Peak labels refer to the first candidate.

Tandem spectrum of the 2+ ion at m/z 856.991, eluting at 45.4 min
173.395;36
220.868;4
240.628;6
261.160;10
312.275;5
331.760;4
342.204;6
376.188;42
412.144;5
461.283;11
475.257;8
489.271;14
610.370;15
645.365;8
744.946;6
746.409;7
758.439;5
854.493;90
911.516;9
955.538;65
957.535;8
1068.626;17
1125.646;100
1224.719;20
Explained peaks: y6 610.37, y8 +PF 854.49, y9 +T 955.54, y10 +I 1068.63, y11 +G 1125.65, y12 +V 1224.72, b2 +FL 261.16, b3 +D 376.19, b4 +L 489.27, b6 +VG 645.37, b7 +I 758.44, int LDL 342.20
Top candidate: FLDLVGITPFPPAVAR
ID confidence: 0.99
Other possibilities: none
Molecular formula: C83H129N19O20 | Explained intensity: 78% | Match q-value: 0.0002

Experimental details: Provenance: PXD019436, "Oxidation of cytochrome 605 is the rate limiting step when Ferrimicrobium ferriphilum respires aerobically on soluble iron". The specimen is from Ferrimicrobium acidiphilum DSM 19497. Experimental condition: run type: fraction series; strain: DSM 19497; material: cells; fraction: basic reverse phase fraction 07. Proteins were subjected to digestion with trypsin. Which instrument and fragmentation? Orbitrap Fusion and HCD.